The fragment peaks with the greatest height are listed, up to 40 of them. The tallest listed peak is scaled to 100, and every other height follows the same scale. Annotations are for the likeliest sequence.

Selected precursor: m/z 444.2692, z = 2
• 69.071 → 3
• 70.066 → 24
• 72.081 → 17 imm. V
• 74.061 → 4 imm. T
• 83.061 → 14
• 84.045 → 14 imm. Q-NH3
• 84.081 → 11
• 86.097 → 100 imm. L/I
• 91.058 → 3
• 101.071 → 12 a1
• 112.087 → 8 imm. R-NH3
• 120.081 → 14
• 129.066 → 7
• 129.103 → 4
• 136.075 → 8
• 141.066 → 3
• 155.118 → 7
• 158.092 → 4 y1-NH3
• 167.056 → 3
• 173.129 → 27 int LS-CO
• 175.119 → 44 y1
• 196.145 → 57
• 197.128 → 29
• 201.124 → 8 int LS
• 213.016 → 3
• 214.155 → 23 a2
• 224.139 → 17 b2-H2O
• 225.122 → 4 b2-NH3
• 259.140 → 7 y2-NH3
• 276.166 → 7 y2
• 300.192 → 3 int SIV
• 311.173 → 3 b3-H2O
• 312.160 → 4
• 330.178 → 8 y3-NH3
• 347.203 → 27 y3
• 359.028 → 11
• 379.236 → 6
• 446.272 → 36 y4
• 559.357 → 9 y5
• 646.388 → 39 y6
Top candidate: QLSIVATR
Conf.: near certain
Calculated mass: 886.5236 Da; Precursor error: +0.3 ppm; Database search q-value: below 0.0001; Neutral mass: 886.524 Da; Order not fixed by the main ion series: Q1-L2

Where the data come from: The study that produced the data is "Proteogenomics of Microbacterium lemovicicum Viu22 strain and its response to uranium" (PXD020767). The biological source of the sample is Microbacterium sp. LEw-1055. Proteins separated by SDS-PAGE, bands sliced and digested with trypsin; peptides analysed by nanoLC-MS/MS on a Q Exactive HF with a 180-min gradient. Conditions of this sample: strain: Viu22. The digesting enzyme was trypsin. Instrument = Q Exactive HF.